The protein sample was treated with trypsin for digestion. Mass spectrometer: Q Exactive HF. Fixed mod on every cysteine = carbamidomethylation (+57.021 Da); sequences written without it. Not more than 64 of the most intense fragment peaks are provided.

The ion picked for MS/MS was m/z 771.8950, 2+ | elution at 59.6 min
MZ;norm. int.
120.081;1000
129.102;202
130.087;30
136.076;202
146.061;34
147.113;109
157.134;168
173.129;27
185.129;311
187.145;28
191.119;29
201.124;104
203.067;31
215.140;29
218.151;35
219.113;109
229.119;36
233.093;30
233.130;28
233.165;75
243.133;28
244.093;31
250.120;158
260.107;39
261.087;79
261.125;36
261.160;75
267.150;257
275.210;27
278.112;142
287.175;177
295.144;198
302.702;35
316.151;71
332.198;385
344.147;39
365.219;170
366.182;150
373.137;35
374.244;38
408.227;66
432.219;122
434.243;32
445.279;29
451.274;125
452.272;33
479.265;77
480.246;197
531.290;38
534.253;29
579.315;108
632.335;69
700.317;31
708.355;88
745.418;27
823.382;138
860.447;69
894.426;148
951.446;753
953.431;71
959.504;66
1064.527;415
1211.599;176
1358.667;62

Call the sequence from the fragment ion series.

Since the precursor at m/z 771.8950 has charge 2+, its neutral mass is 1541.775 Da.

Reading from the C-terminal end, the y series starts at water plus a proton (19.018):
y1 147.113: +128.095 = K
y2 218.151: +71.038 = A
y3 365.219: +147.068 = F
y4 480.246: +115.027 = D
y5 579.315: +99.069 = V
y6 708.355: +129.040 = E
y7 823.382: +115.027 = D
y8 894.426: +71.044 = A
y9 951.446: +57.020 = G
y10 1064.527: +113.081 = L/I
y11 1211.599: +147.072 = F
y12 1358.667: +147.068 = F
MH+ - last y ion: 184.12 = maybe A + L/I; order not shown

From the N-terminus, the b series, with one proton (1.007) as its origin:
b2 185.129: +184.122 = maybe A + L/I; order not shown
b3 332.198: +147.069 = F
b4 479.265: +147.067 = F

These singly charged ions give only part of the sequence: [184.122 Da]FFLGADEVDFAK. L = Leu or Ile.

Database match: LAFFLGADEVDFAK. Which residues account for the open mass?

The gap of 184.122 is LA, calculated 184.121.
Calculated mass 1541.777 Da; observed 1541.775 Da.

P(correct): 99%
Peak annotations:
mz,ion
120.081,immonium F
129.102,y1-18
130.087,y1-17
147.113,y1
157.134,a2
185.129,b2
191.119,internal-AF-28
201.124,y2-17
218.151,y2
219.113,internal-AF
229.119,internal-EV
233.165,internal-FL-28
244.093,internal-GAD
261.160,internal-FL
267.150,internal-FF-28
295.144,internal-FF
332.198,b3
344.147,internal-DEV
365.219,y3
366.182,internal-AFF
373.137,internal-GADE
408.227,internal-FFL
451.274,a4
479.265,b4
480.246,y4
579.315,y5
708.355,y6
823.382,y7
894.426,y8
951.446,y9
1064.527,y10
1211.599,y11
1358.667,y12